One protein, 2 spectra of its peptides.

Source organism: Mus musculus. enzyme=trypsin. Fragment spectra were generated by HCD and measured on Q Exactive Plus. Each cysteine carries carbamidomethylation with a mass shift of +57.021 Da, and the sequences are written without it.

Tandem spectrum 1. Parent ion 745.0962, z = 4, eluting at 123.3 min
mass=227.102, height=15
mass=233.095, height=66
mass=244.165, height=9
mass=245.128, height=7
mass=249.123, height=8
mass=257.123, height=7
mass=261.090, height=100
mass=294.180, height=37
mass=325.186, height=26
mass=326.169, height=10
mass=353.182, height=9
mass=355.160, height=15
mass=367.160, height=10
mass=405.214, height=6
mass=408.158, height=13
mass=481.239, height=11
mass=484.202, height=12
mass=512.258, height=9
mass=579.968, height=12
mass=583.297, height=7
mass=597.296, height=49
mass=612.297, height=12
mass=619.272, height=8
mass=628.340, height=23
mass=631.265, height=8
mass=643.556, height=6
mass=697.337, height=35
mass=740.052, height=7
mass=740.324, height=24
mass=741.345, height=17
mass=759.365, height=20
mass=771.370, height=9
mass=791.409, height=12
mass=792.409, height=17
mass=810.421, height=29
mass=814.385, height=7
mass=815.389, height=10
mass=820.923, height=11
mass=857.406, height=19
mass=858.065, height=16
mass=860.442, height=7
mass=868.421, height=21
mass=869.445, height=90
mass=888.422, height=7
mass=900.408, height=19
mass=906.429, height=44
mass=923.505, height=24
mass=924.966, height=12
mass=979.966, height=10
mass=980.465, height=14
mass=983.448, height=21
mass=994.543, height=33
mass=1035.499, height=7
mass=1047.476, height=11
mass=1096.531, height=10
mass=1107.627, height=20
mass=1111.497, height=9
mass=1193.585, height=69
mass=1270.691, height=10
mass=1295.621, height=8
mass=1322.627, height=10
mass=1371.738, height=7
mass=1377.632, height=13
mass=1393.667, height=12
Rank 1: MEFPEQEKFPSSFAEPLDKGEMEFK
ID confidence: very strong
Peak identities:
  294.180 y2
  740.324 y6
  868.421 y7
  983.448 y8
  1096.531 y9
  1193.585 y10
  597.296 y10++
  1322.627 y11
  1393.667 y12
  697.337 y12++
  814.385 y14++
  906.429 y16++
  979.966 y17++
  857.406 y22+++
  261.090 b2
  408.158 b3
  405.214 y3-H2O
  1035.499 y18-NH3++
  233.095 a2
  227.102 int PE
  245.128 int FP
  326.169 int PLD
  355.160 int PEQ
  484.202 int PEQE
  612.297 int PEQEK
  619.272 int PSSFAE
  759.365 int PEQEKF
  980.465 y17++ 13C

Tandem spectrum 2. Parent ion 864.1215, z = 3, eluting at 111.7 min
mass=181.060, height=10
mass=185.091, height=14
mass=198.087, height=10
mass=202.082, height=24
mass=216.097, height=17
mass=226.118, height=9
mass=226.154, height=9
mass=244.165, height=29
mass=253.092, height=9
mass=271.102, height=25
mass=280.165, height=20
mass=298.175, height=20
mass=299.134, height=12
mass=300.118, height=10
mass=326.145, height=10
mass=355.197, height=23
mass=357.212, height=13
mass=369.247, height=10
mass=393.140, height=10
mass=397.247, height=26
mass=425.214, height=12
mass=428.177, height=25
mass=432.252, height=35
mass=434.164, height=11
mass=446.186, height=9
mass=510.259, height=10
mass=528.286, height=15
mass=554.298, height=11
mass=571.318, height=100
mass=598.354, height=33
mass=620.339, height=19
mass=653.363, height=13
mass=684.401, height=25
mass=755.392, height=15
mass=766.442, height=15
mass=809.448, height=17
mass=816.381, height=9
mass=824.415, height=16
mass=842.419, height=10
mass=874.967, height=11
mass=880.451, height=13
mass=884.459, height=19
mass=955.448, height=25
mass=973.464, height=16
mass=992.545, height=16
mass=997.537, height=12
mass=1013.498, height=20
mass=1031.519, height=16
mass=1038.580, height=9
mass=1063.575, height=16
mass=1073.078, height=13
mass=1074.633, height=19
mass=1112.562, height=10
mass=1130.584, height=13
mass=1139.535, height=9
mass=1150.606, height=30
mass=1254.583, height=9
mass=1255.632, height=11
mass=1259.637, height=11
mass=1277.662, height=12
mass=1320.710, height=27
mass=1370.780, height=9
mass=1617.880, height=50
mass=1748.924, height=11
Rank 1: QSTEPSIVMPSIGLSAEPPAPKEPK
ID confidence: very strong
Peak identities:
  244.165 y2
  598.354 y5
  766.442 y7
  432.252 y8++
  992.545 y9
  1063.575 y10
  1150.606 y11
  1320.710 y13
  1617.880 y16
  809.448 y16++
  1748.924 y17
  874.967 y17++
  1073.078 y21++
  216.097 b2
  446.186 b4
  842.419 b8
  973.464 b9
  226.154 y2-H2O
  355.197 y3-H2O
  198.087 b2-H2O
  299.134 b3-H2O
  300.118 b3-NH3
  428.177 b4-H2O
  824.415 b8-H2O
  955.448 b9-H2O
  1139.535 b11-H2O
  185.091 int PS
  280.165 int PSI-H2O
  298.175 int PSI
  528.286 int PSIVM
  620.339 int PPAPKE

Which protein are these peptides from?
Microtubule-associated protein 2 (Map2, P20357).